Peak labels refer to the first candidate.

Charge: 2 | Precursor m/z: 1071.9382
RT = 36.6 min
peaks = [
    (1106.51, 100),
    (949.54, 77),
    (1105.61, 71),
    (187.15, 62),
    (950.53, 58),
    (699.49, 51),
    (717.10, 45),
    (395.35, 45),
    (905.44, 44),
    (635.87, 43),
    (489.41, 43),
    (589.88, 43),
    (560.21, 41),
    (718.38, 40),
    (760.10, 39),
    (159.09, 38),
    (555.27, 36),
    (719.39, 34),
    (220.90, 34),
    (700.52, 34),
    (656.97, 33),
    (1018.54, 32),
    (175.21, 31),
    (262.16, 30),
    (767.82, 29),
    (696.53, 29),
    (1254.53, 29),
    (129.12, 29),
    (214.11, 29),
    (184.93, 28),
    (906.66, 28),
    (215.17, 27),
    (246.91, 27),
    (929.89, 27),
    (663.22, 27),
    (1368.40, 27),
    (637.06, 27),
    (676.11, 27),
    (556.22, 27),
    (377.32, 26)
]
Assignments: {"949.54": "y7", "1105.61": "y9", "187.15": "b2", "950.53": "y7+i", "395.35": "y3", "560.21": "b5", "718.38": "y5", "159.09": "a2", "555.27": "y4", "175.21": "y1", "214.11": "y2-H2O", "377.32": "y3-H2O"}
Call: SVVNC(cam)DTDFGVC(cam)AYC(cam)YGR [0.90]
Molecular formula: C89H131N25O31S3
Calculated mass: 2141.8605 Da
Error: +0.6 ppm
Cleavages seen: 8 of 17
Protein match: DNA-directed RNA polymerase subunit beta' (rpoC, P57145)
Residues: 884-901

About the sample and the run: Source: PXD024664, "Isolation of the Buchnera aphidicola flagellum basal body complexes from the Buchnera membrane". Organism(s): Buchnera aphidicola str. APS (Acyrthosiphon pisum). Buchnera cells isolated from pea aphids, lysed (lysozyme, EDTA, Triton, DNase), pH 10, 5000g spins, 30,000g pellet in TET buffer; SDS-PAGE bands excised; C18 nanoLC-MS/MS on Orbitrap Fusion, HCD; SEQUEST/Proteome Discoverer. Sample conditions: strain: APS (symbiont of Acyrthosiphon pisum); material: Buchnera cells isolated from pea aphids; host: Acyrthosiphon pisum line LSR1, 4th instar. Proteins were cut into peptides with trypsin. Mass spectrometer: Orbitrap Fusion. The fragment scans are low resolution (about ±0.5 m/z).